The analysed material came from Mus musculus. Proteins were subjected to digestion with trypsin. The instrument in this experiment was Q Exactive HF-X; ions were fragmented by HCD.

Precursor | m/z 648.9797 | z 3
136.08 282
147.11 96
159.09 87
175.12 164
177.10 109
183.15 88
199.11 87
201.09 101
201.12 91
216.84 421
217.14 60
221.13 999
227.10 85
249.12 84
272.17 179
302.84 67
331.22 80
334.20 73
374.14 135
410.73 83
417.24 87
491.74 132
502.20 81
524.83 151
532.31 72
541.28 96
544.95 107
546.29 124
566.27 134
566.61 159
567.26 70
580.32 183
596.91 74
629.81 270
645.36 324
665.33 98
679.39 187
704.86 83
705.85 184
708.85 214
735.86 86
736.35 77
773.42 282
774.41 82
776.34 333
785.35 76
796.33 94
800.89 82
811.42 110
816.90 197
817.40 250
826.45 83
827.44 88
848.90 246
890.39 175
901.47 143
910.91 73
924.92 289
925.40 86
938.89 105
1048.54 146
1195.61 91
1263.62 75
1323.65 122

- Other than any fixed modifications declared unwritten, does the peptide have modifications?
  Yes, the peptide has oxidation on M5.

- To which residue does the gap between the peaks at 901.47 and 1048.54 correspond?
  Observed difference: 147.07. Matching residue: phenylalanine (F). Residue mass: 147.07.

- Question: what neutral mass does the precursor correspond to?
  1943.917 Da, i.e. (m/z − 1.00728) × 3.

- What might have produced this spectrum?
  1. TFPEM(ox)QFFQQENVRK, probability 99%

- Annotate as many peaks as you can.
  147.11 [y1+], 645.36 [y5+], 773.42 [y6+], 901.47 [y7+], 1048.54 [y8+], 1195.61 [y9+], 735.86 [y11++], 848.90 [y13++], 566.27 [y13+++], 249.12 [b2+], 816.90 [y13-CH4SO++], 221.13 [a2+], 817.40 [y13-CH4SO++ iso1]